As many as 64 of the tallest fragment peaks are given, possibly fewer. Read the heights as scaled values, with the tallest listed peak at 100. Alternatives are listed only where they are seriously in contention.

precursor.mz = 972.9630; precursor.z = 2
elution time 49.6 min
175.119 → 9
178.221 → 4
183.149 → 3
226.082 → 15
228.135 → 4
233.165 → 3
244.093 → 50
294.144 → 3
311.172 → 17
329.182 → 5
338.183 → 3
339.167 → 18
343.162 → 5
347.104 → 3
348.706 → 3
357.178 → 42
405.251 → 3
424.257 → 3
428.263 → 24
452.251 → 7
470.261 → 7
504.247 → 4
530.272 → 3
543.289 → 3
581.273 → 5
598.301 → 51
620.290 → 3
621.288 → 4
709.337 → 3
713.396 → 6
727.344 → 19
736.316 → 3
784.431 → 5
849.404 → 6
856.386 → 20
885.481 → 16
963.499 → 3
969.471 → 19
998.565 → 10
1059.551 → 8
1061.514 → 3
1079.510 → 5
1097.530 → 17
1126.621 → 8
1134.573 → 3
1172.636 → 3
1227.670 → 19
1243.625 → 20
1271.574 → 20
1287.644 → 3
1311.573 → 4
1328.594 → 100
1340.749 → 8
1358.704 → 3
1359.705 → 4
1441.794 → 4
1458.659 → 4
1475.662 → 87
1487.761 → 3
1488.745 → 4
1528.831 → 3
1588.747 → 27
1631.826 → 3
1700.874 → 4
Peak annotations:
y1 +R	175.119
y2 +Y	338.183
y4 +PY	598.301
y5 +E	727.344
y6 +E	856.386
y7 +L	969.471
y8 +Q	1097.530
y9 +C(+71.04)	1271.574
y10 +G	1328.594
y11 +F	1475.662
y12 +L	1588.747
b2 +EN	244.093
b3 +I	357.178
b4 +L	470.261
y4-NH3	581.273
y5-H2O	709.337
y8-H2O	1079.510
y10-NH3	1311.573
b2-H2O	226.082
b3-H2O	339.167
b4-H2O	452.251
a3	329.182
int NI	228.135
Leading candidate: ENILFGC(+71.04)QLEEPYYR [fairly high]
Mods: propionamide on C7
Theoretical neutral mass: 1943.9087 Da
Mass error: +1.4 ppm
Matched intensity: 69%
Backbone bonds with an ion: 12 of 14
From protein: Multidrug resistance-associated protein 1 (ABCC1, P33527)
Measured neutral mass: 1943.911 Da

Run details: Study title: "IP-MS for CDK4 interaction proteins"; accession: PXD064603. Sample source (organism): Homo sapiens. Experimental condition: strain: HEK-293T; material: cells; genotype: Flag empty vector; treatment: anti-Flag immunoprecipitation; time: 48 h after transfection; extract: Flag M2-agarose pull-down, SDS-PAGE. Peptides were produced with trypsin as the protease. The peptide ions were fragmented by HCD; the mass spectrometer was Orbitrap Fusion Lumos.